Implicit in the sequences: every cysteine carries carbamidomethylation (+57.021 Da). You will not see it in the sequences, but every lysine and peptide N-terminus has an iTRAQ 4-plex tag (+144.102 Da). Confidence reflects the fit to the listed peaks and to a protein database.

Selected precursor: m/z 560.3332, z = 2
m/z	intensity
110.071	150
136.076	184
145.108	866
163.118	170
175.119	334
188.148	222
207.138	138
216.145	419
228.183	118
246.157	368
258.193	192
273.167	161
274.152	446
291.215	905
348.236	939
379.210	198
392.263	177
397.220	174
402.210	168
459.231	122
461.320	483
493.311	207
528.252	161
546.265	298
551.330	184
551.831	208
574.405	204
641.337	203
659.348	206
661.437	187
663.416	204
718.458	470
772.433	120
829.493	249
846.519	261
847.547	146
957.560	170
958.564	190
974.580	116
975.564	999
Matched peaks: 348.24 y2; 291.22 y1; 145.11 cleaved tag; 461.32 y3; 718.46 y6; 274.15 b1; 246.16 a1; 546.27 b4; 846.52 y7; 829.49 y7-17; 551.83 precursor-18^2 iso1; 659.35 b5; 574.41 y4; 641.34 b5-18; 661.44 y5; 551.33 precursor-18^2; 402.21 b2; 528.25 b4-18; 459.23 b3; 772.43 b6
Plausible peptides:
#1 EQGSLLGK, almost certain, 99%
Molecular formula: C43[13C]6H86N12[15N]2O15
Precursor error: -1.8 ppm
Explained intensity: 60%
Backbone bonds with an ion: 7 of 7
Protein's organism: Mus musculus
Neutral mass: 1118.652 Da
Order taken from the database: none

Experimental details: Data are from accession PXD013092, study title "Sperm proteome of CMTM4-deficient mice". The sample originates from Mus musculus. The sample: material: sperm; itraq mix: Cmtm4 knockout and wild type. Protein digestion was performed with trypsin. Acquisition was done on Q Exactive.